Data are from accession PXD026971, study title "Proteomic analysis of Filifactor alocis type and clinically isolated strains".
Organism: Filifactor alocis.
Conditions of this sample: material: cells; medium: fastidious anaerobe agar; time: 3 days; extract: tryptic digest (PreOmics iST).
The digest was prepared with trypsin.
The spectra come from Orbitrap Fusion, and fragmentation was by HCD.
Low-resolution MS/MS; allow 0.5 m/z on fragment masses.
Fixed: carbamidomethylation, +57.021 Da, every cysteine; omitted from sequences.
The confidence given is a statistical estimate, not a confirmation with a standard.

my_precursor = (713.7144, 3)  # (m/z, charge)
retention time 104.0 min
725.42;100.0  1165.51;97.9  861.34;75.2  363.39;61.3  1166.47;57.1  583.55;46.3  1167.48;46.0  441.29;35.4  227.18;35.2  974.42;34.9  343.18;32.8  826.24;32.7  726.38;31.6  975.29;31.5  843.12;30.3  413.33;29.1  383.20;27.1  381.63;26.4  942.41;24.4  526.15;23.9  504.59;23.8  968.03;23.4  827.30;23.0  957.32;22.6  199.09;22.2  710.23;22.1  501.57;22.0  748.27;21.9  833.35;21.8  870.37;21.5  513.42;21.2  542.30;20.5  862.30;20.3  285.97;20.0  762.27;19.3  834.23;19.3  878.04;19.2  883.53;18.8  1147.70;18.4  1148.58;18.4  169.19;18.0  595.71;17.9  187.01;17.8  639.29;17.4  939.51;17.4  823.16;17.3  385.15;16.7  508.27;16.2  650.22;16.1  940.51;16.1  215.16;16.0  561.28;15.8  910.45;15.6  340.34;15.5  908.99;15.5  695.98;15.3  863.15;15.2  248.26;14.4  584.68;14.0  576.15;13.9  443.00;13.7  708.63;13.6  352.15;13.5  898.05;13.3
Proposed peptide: IDGLTDM[+15.9949]VIPELTPDGLPVK [0.90]
Mods: oxidation on M7
Chemical formula: C95H159N21O32S
Monoisotopic mass: 2138.1181 Da
Cleavages seen: 9 of 19
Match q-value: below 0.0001
Source protein: Cell surface protein (HMPREF0389_01230, D6GSZ3)
Protein positions: 30-49
Taxon: Filifactor alocis
Observed mass: 2138.121 Da
Residues the ladder does not order: I1-G3, L4-M7, P10-E11, P14-D15, G16-L17, P18-K20
Assignments:
343.18 y3
513.42 y5
725.42 y7
363.39 y7^2
826.24 y8
939.51 y9
1165.51 y11
583.55 y11^2
285.97 b3
762.27 b7
861.34 b8
974.42 b9
1148.58 y11-NH3
833.35 a8 or b16-H2O^2
726.38 y7+i
862.30 b8+i
1166.47 y11+i